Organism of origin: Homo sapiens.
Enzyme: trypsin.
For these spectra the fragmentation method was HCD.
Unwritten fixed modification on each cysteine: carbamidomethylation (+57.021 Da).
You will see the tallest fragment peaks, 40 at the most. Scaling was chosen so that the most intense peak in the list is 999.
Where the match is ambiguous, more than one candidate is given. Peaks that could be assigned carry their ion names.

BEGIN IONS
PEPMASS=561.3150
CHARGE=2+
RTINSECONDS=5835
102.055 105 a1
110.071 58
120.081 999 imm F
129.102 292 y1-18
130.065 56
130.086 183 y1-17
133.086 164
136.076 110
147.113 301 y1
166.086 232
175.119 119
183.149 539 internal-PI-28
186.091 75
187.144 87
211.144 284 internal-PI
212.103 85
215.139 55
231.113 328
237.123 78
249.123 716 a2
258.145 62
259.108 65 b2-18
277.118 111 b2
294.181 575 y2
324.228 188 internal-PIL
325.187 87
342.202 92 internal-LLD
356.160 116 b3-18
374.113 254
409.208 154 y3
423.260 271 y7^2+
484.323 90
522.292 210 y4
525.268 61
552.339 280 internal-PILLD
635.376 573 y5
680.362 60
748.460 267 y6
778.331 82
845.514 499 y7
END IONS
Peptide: Q(+0.98)FPILLDFK (confidence 99%)
Chemical formula: C56H84N10O14; Calculated monoisotopic mass: 1120.6168 Da; Mass error: -1.2 ppm; Matched intensity: 76%; Cleavages seen: 7 of 8; Protein: Heparin cofactor 2 (SERPIND1, P05546); Location: 229-237; Taxon: Homo sapiens; Observed mass: 1120.615 Da; Residues whose order the peaks leave open: Q1-F2